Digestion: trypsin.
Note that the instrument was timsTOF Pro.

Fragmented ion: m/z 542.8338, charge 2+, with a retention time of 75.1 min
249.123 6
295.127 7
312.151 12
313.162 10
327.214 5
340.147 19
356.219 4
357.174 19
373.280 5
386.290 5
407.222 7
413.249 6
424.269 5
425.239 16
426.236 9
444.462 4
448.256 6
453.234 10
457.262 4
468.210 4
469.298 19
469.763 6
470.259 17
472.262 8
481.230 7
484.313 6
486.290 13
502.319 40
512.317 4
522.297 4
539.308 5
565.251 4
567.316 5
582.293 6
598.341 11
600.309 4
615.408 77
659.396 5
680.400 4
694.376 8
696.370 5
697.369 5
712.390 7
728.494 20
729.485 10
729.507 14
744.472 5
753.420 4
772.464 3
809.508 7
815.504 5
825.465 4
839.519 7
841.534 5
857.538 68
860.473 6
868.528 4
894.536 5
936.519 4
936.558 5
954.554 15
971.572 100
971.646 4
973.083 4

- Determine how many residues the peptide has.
  Number of residues: 9.

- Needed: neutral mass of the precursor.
  First m/z − 1.00728, then × 2: 1083.653 Da.

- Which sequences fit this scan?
  INELIELLK
Confidence: 0.99

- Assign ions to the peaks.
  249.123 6 unassigned
295.127 7 unassigned
312.151 12 unassigned
313.162 10 unassigned
327.214 5 unassigned
340.147 19 b3-NH3
356.219 4 int(ELI)
357.174 19 b3
373.280 5 y3
386.290 5 unassigned
407.222 7 unassigned
413.249 6 unassigned
424.269 5 unassigned
425.239 16 unassigned
426.236 9 unassigned
444.462 4 unassigned
448.256 6 unassigned
453.234 10 b4-NH3
457.262 4 unassigned
468.210 4 unassigned
469.298 19 int(LIEL)
469.763 6 unassigned
470.259 17 b4
472.262 8 unassigned
481.230 7 unassigned
484.313 6 y4-H2O
486.290 13 y8 2+
502.319 40 y4
512.317 4 unassigned
522.297 4 unassigned
539.308 5 unassigned
565.251 4 unassigned
567.316 5 unassigned
582.293 6 unassigned
598.341 11 unassigned
600.309 4 unassigned
615.408 77 y5
659.396 5 unassigned
680.400 4 unassigned
694.376 8 b6-H2O
696.370 5 unassigned
697.369 5 unassigned
712.390 7 b6
728.494 20 y6
729.485 10 unassigned
729.507 14 unassigned
744.472 5 unassigned
753.420 4 unassigned
772.464 3 unassigned
809.508 7 unassigned
815.504 5 unassigned
825.465 4 b7
839.519 7 y7-H2O
841.534 5 unassigned
857.538 68 y7
860.473 6 unassigned
868.528 4 unassigned
894.536 5 unassigned
936.519 4 unassigned
936.558 5 unassigned
954.554 15 y8-NH3
971.572 100 y8
971.646 4 unassigned
973.083 4 unassigned

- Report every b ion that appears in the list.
  b3, b4, b6 and b7.

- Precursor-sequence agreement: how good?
  With a calculated m/z of 542.8343, the error comes to -0.8 ppm.